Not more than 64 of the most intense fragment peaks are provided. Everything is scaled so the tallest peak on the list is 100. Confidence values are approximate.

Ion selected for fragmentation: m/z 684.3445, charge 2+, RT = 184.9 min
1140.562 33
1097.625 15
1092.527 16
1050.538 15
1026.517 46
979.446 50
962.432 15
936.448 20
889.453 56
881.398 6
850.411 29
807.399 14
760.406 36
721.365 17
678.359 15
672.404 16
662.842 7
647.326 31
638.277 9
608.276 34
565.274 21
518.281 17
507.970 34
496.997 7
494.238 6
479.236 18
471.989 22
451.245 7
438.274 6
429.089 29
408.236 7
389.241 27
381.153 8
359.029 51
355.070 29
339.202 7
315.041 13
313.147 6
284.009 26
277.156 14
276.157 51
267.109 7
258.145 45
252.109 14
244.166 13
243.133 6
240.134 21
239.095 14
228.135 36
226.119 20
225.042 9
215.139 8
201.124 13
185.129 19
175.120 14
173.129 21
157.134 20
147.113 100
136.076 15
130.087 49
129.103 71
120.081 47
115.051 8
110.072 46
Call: [Carbamyl]-ALNHEIEELEK (0.99)
Modified residues: carbamylation on the N-terminus
Chemical formula: C58H94N16O22
Mass error: +1.2 ppm
Share of listed intensity explained: 59%
Bond coverage: 10 of 10
Protein: Structural maintenance of chromosomes protein 2 (SMC2, O95347)
Position in protein: 276-286
Taxon: Homo sapiens
Observed mass: 1366.674 Da
Stretches of unproven order: none
Fragment annotation:
110.072 → H immonium
115.051 → b1+
129.103 → y1-H2O+
130.087 → y1-NH3+
147.113 → y1+
215.139 → int(EI-CO)
228.135 → b2+
243.133 → int(EI)
252.109 → int(NH)
258.145 → y2-H2O+
267.109 → int(HE)
276.157 → y2+
381.153 → int(NHE)
389.241 → y3+
451.245 → a4+
479.236 → b4+
494.238 → int(LNHE)
518.281 → y4+
608.276 → b5+
647.326 → y5+
721.365 → b6+
760.406 → y6+
850.411 → b7+
889.453 → y7+
962.432 → b8-NH3+
979.446 → b8+
1026.517 → y8+
1092.527 → b9+
1140.562 → y9+

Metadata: The sample analysed here came from Homo sapiens. Enzymatic digestion was performed using trypsin. Fragmentation was done with HCD.